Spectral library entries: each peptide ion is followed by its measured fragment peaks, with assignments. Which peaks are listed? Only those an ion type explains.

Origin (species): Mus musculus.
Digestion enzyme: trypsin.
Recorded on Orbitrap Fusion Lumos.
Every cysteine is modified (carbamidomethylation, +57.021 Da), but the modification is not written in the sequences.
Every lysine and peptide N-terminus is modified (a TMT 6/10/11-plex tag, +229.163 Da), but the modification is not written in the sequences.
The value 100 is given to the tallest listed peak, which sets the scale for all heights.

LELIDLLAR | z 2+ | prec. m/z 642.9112
158.093 11 y1-NH3
175.119 54 y1
229.130 15 y2-NH3
230.171 100 intact tag
315.260 16 a1
342.203 7 internal LID
343.256 13 b1
444.303 7 a2
472.298 29 b2
472.325 65 y4
557.386 6 a3
585.382 27 b3
587.350 9 y5
698.466 8 b4
813.495 68 b5
926.578 20 b6
942.564 13 y8
Probability correct: 99%

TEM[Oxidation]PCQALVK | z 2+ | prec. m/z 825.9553
230.170 100 intact tag
303.224 7 a1
331.219 9 b1
376.276 45 y1
386.150 8 internal PCQ
432.266 8 a2
460.261 25 b2
475.345 11 y2
543.298 13 b3-CH4SO
588.428 10 y3
659.466 11 y4
787.523 6 y5
793.952 21 precursor-CH4SO^2
928.440 8 b6-CH4SO
999.476 8 b7-CH4SO
1044.606 7 y7
1112.558 4 b8-CH4SO
Probability correct: 99%

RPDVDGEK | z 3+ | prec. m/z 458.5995
193.640 7 b1^2
213.087 7 internal PD
230.171 65 intact tag
299.680 100 b3^2
376.277 43 y1
386.272 7 b1
406.728 35 b5^2
427.183 4 internal PDVD
487.309 6 y2-H2O
499.760 5 b7^2
505.319 9 y2
562.341 45 y3
581.326 54 b3-NH3
598.352 9 b3
677.368 18 y4
680.394 5 b4-NH3
758.421 16 y5-H2O
776.436 10 y5
795.421 6 b5-NH3
812.447 8 b5
988.515 5 y7
Probability correct: 99%

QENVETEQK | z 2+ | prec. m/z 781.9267
230.170 100 intact tag
330.234 18 a1
358.229 23 b1
376.276 18 y1
459.277 8 a2
487.271 21 b2
504.335 16 y2
601.314 33 b3
633.375 13 y3
672.388 18 a4
700.383 11 b4
734.424 14 y4
773.413 11 precursor-NH3^2
829.424 20 b5
863.465 11 y5
930.473 8 b6
962.536 9 y6
1031.517 6 a7
1059.516 10 b7
1076.576 6 y7
1187.580 5 b8
Probability correct: 99%